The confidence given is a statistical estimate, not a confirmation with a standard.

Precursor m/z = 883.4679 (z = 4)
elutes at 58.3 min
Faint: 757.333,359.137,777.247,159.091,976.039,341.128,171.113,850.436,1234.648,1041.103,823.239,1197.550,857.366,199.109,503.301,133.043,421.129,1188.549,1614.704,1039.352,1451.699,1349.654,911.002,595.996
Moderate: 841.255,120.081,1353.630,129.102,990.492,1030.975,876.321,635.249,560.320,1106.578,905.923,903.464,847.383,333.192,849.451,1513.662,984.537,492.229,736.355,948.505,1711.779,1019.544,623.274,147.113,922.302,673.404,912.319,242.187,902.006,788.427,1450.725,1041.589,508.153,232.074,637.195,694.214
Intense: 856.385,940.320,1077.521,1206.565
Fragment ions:
147.113 y1
492.229 y4
623.274 y5
736.355 y6
849.451 y7
948.505 y8
1019.544 y9
1106.578 y10
1234.648 y12
1349.654 y13
1450.725 y14
242.187 b2
911.002 b18(2+)
984.537 b19(2+)
129.102 y1-H2O
902.006 b18-H2O(2+)
976.039 b19-NH3(2+)
120.081 immonium F
Top candidate: LKPAFIKPHGTVTAANSSFLTDGASAVLIMSEEK (90%)
Modifications: none; Theoretical neutral mass: 3529.8491 Da; Cleavages seen: 14 of 33; Precursor neutral mass: 3529.842 Da; Residues the ladder does not order: L1-K2, P3-S18, G23-A24, S31-E33
Further peaks fit a co-eluting peptide: AC(cam)M(ox)EEGM(ox)VPTC(cam)FESSDDLGGLWK, charge 3, m/z 884.36; its peaks: b2 232.074, y2 333.192, y4 503.301, b4 508.153, y5 560.320, b5 637.195, y6 673.404, b6 694.214, y7 788.427, b7 841.255, y8 903.464, b8 940.320, y9 990.492, y10 1077.521, y11 1206.565, y12 1353.630, y13 1513.662, y14 1614.704

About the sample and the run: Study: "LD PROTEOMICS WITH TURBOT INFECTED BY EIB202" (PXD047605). The sample was taken from Scophthalmus maximus. The sample: material: liver lipid droplets; time: 48 hours post-injection; treatment: PBS injection (control). The enzyme used for digestion was trypsin. Run on Q Exactive HF, fragmented with HCD.